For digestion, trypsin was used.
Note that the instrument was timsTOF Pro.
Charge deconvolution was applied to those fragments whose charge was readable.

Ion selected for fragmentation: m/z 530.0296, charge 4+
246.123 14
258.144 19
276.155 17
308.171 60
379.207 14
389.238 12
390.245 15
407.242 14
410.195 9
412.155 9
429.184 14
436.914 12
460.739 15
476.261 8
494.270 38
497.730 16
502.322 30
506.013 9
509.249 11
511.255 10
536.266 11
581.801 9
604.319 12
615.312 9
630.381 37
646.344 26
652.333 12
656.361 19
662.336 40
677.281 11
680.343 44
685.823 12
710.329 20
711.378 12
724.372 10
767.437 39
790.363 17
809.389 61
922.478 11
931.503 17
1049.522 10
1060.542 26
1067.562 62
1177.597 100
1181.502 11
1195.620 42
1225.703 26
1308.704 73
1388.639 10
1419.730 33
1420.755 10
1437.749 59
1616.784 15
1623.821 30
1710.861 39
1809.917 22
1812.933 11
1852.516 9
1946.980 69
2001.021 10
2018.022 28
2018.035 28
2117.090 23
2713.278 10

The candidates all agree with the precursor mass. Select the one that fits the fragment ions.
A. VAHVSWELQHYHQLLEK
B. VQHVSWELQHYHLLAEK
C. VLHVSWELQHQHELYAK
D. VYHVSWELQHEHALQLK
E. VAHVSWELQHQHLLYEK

Selected: A, VAHVSWELQHYHQLLEK. Matches among the b and y ions: 20 for A, 2 for B, 2 for C, 2 for D and 17 for E.

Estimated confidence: 99%
Labelled peaks: {"276.155": "y2", "389.238": "y3", "502.322": "y4", "630.381": "y5", "767.437": "y6", "1067.562": "y8", "1195.620": "y9", "1308.704": "y10", "1437.749": "y11", "1623.821": "y12", "1710.861": "y13", "1809.917": "y14", "1946.980": "y15", "2018.022": "y16", "308.171": "b3", "407.242": "b4", "494.270": "b5", "680.343": "b6", "809.389": "b7", "922.478": "b8", "258.144": "y2-H2O", "1177.597": "y9-H2O", "646.344": "y10-NH3 2+", "1419.730": "y11-H2O", "476.261": "b5-H2O", "662.336": "b6-H2O", "2117.090": "precursor", "379.207": "internal LQH", "429.184": "internal QHY"}